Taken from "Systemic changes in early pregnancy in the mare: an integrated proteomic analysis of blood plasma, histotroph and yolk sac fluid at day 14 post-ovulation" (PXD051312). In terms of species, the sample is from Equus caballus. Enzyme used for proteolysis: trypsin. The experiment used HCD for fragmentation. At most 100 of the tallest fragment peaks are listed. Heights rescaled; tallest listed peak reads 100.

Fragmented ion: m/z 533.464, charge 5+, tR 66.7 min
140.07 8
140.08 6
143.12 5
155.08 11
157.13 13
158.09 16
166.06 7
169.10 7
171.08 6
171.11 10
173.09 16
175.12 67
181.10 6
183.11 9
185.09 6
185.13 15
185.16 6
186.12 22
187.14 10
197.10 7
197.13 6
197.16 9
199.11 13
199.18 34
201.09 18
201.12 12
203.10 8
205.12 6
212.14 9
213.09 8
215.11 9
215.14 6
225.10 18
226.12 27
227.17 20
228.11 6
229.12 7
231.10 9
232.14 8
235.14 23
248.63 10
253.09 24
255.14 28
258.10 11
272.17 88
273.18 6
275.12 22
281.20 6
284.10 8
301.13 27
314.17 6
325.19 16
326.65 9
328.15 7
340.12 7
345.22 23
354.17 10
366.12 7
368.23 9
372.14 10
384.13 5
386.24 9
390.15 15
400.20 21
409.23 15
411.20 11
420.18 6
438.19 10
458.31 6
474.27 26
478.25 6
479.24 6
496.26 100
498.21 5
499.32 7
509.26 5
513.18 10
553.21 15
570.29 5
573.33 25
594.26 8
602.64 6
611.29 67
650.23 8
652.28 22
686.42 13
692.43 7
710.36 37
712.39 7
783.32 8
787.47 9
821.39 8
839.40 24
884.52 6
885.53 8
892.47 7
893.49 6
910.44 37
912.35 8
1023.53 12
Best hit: VYHHDMETESGKLLLAEVDSHPR
P(correct): 99%
Not ruled out: -
Formula: C115H179N33O38S
Theoretical neutral mass: 2662.2809 Da
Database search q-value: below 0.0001
Protein: Vanin 2 (VNN1, A0A5F5Q314)
Position in protein: 287-309
Taxon: Equus caballus
Order taken from the database: V1-H3, H4-D5, E7-L14
Matched peaks: 157.13: int. LA-CO, 158.09: y1-NH3, 173.09: int. AE-CO, 175.12: y1, 185.13: int. LA, 186.12: int. GK, 197.10: int. SH-CO, 199.18: int. LL-CO, 201.09: int. AE, 201.12: int. EV-CO, 203.10: int. ET-CO, 205.12: y3^2, 213.09: int. ET-H2O, 225.10: int. SH, 227.17: int. LL, 229.12: int. EV, 231.10: int. ET, 235.14: a2, 248.63: y4^2, 253.09: int. HD, 255.14: y2-NH3, 272.17: y2, 275.12: int. HH, 301.13: int. YH, 314.17: int. LAE, 326.65: b5^2, 340.12: int. DSH, 384.13: int. HDM, 386.24: int. SGKL, 390.15: int. HHD, 400.20: b3, 409.23: y3, 411.20: y7-H2O^2, 438.19: int. YHH, 478.25: y4-H2O, 479.24: y4-NH3, 496.26: y4, 498.21: b8-H2O^2, 513.18: int. HDME, 553.21: int. YHHD, 594.26: y5-NH3, 611.29: y5, 652.28: b5, 710.36: y6, 783.32: b6, 821.39: y7-H2O, 839.40: y7, 910.44: y8, 1023.53: y9
Apparently also in the isolation window: KAPQVSTPTLVEIGR, 3+, precursor 532.64. Ions: 232.14: y2, 345.22: y3, 474.27: y4, 573.33: y5, 686.42: y6, 787.47: y7, 884.52: y8